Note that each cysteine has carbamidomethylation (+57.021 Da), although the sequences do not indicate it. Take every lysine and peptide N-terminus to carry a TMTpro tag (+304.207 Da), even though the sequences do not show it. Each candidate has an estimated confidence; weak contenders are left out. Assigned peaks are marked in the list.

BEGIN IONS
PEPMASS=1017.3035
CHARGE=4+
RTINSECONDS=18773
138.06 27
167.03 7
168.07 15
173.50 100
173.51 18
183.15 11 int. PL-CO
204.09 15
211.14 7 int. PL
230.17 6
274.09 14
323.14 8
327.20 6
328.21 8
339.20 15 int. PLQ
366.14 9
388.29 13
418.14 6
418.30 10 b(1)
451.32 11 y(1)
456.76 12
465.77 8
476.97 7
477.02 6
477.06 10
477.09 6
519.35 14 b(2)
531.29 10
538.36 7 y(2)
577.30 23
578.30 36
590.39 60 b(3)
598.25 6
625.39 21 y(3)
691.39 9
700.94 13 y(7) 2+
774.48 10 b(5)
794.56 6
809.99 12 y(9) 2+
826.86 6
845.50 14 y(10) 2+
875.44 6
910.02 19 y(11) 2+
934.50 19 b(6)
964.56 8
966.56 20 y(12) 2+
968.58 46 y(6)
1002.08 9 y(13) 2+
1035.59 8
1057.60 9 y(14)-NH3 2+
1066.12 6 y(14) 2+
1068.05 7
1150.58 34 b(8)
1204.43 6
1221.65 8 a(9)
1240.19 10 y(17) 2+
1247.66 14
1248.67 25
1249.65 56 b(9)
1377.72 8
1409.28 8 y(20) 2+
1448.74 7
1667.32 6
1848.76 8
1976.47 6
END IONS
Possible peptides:
1. LTAPSCSEVPLQGYQQALEASMKPFVSSK (0.99)
Chemical formula: C162[13C]21H296N38[15N]6O54S2
Precursor mass error: +2.8 ppm
Bonds covered: 19 of 28
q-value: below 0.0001
Protein match: Enoyl-[acyl-carrier-protein] reductase, mitochondrial (Mecr, Q9DCS3)
Protein positions: 340-368
Protein's organism: Mus musculus
Neutral mass: 4065.185 Da

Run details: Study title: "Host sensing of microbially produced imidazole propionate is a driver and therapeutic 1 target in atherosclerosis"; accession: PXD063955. The sample derives from Mus musculus. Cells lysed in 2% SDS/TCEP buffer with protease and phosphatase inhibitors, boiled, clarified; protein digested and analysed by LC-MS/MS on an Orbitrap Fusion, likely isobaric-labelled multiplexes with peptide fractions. Peptides were produced with trypsin as the protease. Spectra were recorded on Orbitrap Fusion using HCD fragmentation.